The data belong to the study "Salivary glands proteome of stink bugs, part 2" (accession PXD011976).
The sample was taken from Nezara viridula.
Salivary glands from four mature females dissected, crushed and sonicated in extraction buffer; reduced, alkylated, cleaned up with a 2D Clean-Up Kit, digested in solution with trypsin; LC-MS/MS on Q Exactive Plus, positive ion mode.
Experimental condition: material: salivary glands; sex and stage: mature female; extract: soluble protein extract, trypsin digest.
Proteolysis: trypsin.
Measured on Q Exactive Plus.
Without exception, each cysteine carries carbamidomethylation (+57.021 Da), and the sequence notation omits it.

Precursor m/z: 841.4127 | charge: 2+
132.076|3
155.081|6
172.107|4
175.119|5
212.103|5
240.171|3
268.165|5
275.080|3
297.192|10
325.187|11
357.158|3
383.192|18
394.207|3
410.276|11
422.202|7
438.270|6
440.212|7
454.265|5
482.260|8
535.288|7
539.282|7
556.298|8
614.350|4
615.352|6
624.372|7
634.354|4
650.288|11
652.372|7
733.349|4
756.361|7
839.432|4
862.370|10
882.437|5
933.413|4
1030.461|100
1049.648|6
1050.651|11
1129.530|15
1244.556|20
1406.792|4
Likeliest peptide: IGPGIDVPAPDMGTGER, 0.99
Mods: none; Formula: C71H116N20O25S; Share of listed intensity explained: 75%; Bonds covered: 10 of 16; Termini: one end was not made by the enzyme; Order taken from the database: I1-G2, P10-D11, M12-E16
Marked peaks: [(175.119, "y1"), (650.288, "y6"), (862.370, "y8"), (933.413, "y9"), (1030.461, "y10"), (1129.530, "y11"), (1244.556, "y12"), (756.361, "y15++"), (268.165, "b3"), (325.187, "b4"), (438.270, "b5"), (652.372, "b7"), (535.288, "b6-H2O"), (634.354, "b7-H2O"), (240.171, "a3"), (297.192, "a4"), (410.276, "a5"), (624.372, "a7"), (155.081, "internal-GP"), (212.103, "internal-GPG"), (383.192, "internal-PGID"), (482.260, "internal-PGIDV")]